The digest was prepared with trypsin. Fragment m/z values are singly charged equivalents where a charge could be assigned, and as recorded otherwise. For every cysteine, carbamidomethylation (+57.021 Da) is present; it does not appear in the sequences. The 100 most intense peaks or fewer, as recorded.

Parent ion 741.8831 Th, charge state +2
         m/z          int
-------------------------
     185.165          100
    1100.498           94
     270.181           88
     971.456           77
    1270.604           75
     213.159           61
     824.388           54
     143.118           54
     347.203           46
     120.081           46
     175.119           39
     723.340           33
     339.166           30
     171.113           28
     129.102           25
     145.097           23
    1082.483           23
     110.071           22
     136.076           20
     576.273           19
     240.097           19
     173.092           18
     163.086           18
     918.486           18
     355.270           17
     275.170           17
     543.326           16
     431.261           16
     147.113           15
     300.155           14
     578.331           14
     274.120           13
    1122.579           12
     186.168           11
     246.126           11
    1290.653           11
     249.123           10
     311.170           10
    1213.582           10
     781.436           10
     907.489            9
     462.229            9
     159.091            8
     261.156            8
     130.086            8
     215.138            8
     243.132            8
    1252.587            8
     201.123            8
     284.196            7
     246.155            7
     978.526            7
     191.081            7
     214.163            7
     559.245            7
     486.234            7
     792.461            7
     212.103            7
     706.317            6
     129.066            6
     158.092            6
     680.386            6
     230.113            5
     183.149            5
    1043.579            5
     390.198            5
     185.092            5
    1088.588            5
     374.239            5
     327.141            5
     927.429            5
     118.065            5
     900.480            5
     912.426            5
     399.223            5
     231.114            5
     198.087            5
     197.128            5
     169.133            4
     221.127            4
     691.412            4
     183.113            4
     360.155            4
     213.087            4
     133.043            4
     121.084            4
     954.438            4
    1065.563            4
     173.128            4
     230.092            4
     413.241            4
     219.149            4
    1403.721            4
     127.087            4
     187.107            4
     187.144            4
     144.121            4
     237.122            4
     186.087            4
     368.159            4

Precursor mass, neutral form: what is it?
It is 1481.752 Da, since (m/z − 1.00728) × 2 gives that value.

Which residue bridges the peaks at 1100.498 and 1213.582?
Observed 113.084, residue mass 113.084, matched to leucine or isoleucine (L/I).

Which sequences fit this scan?
VLGIEFTFNDTAR - 0.99

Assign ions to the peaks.
120.081 is imm. F | 121.084 is imm. F isotope | 143.118 is internal-LG-CO | 144.121 is internal-LG-CO isotope | 145.097 is internal-TA-CO | 158.092 is y1-NH3 | 171.113 is internal-LG | 173.092 is internal-TA | 175.119 is y1 | 185.165 is a2 | 186.168 is a2 isotope | 213.159 is b2 | 214.163 is b2 isotope | 215.138 is internal-IE-CO | 221.127 is internal-FT-CO | 231.114 is internal-FT-H2O | 243.132 is internal-IE | 246.155 is y2 | 249.123 is internal-FT | 270.181 is b3 | 284.196 is internal-LGI | 300.155 is internal-GIE | 347.203 is y3 | 413.241 is internal-LGIE | 462.229 is y4 | 486.234 is y8++ | 559.245 is y5-NH3 | 576.273 is y5 | 706.317 is y6-NH3 | 723.340 is y6 | 824.388 is y7 | 907.489 is b8 | 954.438 is y8-NH3 | 971.456 is y8 | 1082.483 is y9-H2O | 1100.498 is y9 | 1213.582 is y10 | 1252.587 is y11-H2O | 1270.604 is y11